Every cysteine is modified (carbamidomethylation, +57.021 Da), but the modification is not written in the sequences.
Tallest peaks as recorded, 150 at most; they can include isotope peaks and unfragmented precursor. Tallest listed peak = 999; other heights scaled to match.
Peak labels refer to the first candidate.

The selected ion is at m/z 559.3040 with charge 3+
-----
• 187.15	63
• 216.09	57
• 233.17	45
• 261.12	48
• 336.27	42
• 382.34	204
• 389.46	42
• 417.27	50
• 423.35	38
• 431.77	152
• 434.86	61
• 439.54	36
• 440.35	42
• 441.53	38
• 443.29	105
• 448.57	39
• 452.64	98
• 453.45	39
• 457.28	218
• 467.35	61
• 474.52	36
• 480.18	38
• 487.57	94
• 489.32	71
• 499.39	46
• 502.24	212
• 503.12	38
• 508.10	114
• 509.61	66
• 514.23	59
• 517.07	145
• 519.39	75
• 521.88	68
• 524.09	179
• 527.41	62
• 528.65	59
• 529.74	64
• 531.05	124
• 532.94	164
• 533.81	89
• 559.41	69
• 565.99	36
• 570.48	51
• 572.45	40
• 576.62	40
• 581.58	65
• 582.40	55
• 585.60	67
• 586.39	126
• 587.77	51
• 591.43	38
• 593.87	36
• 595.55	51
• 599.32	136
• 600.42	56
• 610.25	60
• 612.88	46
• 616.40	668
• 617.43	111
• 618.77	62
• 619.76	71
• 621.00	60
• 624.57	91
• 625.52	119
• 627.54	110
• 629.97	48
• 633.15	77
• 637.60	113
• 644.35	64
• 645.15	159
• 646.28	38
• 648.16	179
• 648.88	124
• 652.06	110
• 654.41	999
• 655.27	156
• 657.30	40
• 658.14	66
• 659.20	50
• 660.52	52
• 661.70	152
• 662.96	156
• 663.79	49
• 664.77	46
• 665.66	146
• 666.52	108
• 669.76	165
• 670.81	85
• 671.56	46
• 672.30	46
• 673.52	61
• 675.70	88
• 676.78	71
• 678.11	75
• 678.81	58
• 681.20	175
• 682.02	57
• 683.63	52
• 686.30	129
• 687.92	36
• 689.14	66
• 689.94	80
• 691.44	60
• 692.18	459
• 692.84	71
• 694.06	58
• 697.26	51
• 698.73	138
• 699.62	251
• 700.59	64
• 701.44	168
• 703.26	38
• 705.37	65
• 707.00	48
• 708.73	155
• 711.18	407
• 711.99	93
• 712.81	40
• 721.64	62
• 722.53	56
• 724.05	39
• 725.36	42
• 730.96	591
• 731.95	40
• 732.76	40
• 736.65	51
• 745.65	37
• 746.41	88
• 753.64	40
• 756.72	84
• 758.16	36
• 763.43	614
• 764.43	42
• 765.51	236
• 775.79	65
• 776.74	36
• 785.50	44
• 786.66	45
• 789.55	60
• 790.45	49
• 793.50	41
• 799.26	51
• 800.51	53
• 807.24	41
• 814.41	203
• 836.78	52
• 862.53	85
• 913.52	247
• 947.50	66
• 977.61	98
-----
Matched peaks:
* 216.09 = b2
* 382.34 = y6^2+
* 431.77 = y7^2+
* 457.28 = b4 or b8^2+
* 502.24 = y4
* 503.12 = y4 isotope
* 531.05 = b9^2+
* 586.39 = b5
* 599.32 = y5-NH3
* 600.42 = y5-NH3 isotope
* 616.40 = y5
* 617.43 = y5 isotope
* 645.15 = b11^2+
* 730.96 = y12^2+
* 746.41 = y6-NH3
* 763.43 = y6
* 764.43 = y6 isotope
* 765.51 = b13^2+
* 814.41 = b7
* 862.53 = y7
* 913.52 = b8
* 977.61 = y8
Top candidate: SKLQEIDVFNNQLK
Probability: 99%
Modifications: none | Precursor error: -2.3 ppm | Bond coverage: 9 of 13 | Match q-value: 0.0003 | Neutral mass: 1674.890 Da

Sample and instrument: The study's record names Mus musculus and Rattus norvegicus. For digestion, trypsin was used. Method used for fragmentation: CID. Fragment tolerance: 0.5 m/z.